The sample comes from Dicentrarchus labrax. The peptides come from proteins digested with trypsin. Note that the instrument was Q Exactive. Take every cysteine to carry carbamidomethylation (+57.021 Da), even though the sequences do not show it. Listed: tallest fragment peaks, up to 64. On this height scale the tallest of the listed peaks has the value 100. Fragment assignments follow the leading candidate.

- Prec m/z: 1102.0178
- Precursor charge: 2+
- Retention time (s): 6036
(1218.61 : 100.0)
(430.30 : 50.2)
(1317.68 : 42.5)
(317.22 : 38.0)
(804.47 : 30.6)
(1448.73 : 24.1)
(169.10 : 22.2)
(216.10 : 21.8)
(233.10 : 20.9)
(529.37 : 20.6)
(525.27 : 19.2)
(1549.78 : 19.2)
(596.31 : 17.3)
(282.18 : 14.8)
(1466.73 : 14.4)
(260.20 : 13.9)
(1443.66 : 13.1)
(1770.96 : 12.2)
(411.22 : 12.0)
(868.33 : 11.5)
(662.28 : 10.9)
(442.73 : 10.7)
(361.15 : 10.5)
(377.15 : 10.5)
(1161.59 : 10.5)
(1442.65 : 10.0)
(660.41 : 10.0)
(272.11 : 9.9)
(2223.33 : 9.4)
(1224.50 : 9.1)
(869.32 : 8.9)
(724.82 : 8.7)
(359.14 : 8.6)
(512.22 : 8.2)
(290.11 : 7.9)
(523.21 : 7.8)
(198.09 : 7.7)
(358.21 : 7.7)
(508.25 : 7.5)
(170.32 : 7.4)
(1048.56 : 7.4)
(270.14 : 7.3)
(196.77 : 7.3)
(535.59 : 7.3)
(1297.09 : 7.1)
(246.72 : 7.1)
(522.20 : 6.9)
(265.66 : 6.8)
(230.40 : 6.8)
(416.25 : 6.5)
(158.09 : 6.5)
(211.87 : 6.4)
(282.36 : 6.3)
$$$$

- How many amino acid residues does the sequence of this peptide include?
  Peptide length = 21 residues.

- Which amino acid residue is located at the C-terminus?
  Lysine [K].

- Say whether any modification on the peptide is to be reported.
  No modifications to list.

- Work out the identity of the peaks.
  260.20 = y(2); 317.22 = y(3); 430.30 = y(4); 529.37 = y(5); 660.41 = y(6); 804.47 = y(8); 1161.59 = y(11); 1218.61 = y(12); 1317.68 = y(13); 1448.73 = y(14); 1549.78 = y(15); 233.10 = b(2); 290.11 = b(3); 377.15 = b(4); 272.11 = b(3)-H2O; 359.14 = b(4)-H2O; 522.20 = b(5)-H2O; 868.33 = b(8)-H2O; 869.32 = b(8)-NH3; 198.09 = NT-H2O internal; 216.10 = NT internal

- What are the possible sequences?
  MTGSYNTMVGNNEGSMVLGLK (0.99)

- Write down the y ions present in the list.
  y2, y3, y4, y5, y6, y8, y11, y12, y13, y14 and y15.

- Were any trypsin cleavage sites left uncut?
  No, none.